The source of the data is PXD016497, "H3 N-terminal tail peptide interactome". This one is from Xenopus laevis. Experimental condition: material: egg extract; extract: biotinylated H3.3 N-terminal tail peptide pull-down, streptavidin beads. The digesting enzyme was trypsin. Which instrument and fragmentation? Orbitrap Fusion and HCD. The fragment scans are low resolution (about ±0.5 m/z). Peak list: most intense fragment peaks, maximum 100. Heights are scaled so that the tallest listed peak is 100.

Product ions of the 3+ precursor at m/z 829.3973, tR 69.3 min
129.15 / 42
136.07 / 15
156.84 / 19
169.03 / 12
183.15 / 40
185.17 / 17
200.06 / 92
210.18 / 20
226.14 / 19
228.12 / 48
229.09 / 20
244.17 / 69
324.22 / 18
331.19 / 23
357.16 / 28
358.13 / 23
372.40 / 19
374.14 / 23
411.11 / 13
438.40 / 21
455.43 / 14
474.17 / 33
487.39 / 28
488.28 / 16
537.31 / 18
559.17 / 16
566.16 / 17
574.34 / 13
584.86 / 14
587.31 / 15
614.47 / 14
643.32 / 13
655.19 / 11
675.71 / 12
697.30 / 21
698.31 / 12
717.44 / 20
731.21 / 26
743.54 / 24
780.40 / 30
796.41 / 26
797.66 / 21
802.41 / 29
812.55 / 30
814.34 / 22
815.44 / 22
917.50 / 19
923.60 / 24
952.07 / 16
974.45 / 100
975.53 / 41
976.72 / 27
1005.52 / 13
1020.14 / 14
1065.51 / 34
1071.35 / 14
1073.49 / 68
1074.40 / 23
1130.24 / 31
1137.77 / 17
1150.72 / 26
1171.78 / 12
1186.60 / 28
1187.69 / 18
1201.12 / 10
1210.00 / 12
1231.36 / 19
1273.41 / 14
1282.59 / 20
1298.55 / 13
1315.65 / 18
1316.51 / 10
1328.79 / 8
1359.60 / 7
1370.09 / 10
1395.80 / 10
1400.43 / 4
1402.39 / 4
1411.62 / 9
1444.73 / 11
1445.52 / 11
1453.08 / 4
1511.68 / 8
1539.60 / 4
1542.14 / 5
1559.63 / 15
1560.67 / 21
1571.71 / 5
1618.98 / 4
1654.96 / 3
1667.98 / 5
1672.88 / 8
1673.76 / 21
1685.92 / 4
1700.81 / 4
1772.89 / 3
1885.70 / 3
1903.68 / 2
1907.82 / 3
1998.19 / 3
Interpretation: QVIDQMVIDEELVGDGHNYSPK
Est. probability: 0.99
Could also be: -
PTMs: none; Chemical formula: C107H168N28O38S; Precursor error: -3.8 ppm; Intensity explained: 48%; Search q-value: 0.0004; Order taken from the database: Q1-V2, I3-Q5, M6-V7, G16-Y19, P21-K22
Assigned peaks: y2+ (244.17); y3+ (331.19); y7+ (802.41); y8+ (917.50); y9+ (974.45); y10+ (1073.49); y10++ (537.31); y11+ (1186.60); y12+ (1315.65); y13+ (1444.73); y14+ (1559.63); y14++ (780.40); y15+ (1672.88); y17++ (952.07); y20++ (1130.24); b2+ (228.12); b7+ (814.34); y1-H2O+ (129.15); y2-H2O+ (226.14); y11-H2O++ (584.86); b2-H2O+ (210.18); b3-NH3+ (324.22); b6-H2O+ (697.30); b7-H2O+ (796.41); b11-H2O+ (1282.59); a2+ (200.06); imm Y (136.07); y9+ isotope (975.53); y10+ isotope (1074.40); y11+ isotope (1187.69); y12+ isotope (1316.51)